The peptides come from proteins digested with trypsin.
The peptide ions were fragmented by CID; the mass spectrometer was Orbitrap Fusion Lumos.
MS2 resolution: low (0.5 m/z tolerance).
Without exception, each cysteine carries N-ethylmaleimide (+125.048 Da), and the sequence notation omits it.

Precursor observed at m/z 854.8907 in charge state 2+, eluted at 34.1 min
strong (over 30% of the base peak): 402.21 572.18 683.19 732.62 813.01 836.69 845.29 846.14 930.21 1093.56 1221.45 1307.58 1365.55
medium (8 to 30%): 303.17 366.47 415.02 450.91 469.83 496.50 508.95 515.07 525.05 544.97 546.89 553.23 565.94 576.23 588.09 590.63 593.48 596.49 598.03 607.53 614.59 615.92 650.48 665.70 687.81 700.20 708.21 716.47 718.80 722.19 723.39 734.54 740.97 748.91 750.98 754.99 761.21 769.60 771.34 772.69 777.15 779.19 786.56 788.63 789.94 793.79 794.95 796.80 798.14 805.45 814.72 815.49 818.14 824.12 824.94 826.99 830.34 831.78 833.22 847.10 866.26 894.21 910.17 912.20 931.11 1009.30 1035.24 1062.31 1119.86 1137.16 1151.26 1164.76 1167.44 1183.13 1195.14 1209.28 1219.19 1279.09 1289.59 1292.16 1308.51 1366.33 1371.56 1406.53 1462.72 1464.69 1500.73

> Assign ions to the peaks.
{"303.17": "y2 +QR", "402.21": "y3 +V", "515.07": "y4 +I", "572.18": "y5 +G", "700.20": "y6 +Q", "930.21": "y8 +DD", "1093.56": "y9 +Y", "1221.45": "y11 +GA", "1365.55": "y13 +GS", "683.19": "y13(2+)", "1464.69": "y14 +V", "732.62": "y14(2+)", "544.97": "b6", "779.19": "b8 +AY", "894.21": "b9 +D", "1009.30": "b10 +D", "1137.16": "b11 +Q", "1307.58": "b13 +GI", "1406.53": "b14 +V", "598.03": "b7-H2O", "761.21": "b8-H2O", "588.09": "a7", "846.14": "p-H2O(2+)", "931.11": "y8 13C"}

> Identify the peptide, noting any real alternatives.
DEVGSGAYDDQGIVQR
Match probability: 99%

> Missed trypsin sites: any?
No.

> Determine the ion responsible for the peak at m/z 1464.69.
That peak, m/z 1464.69, is y14: the last 14 residues (VGSGAYDDQGIVQR), charge 1+.

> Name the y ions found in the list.
y2, y3, y4, y5, y6, y8, y9, y11, y13 and y14.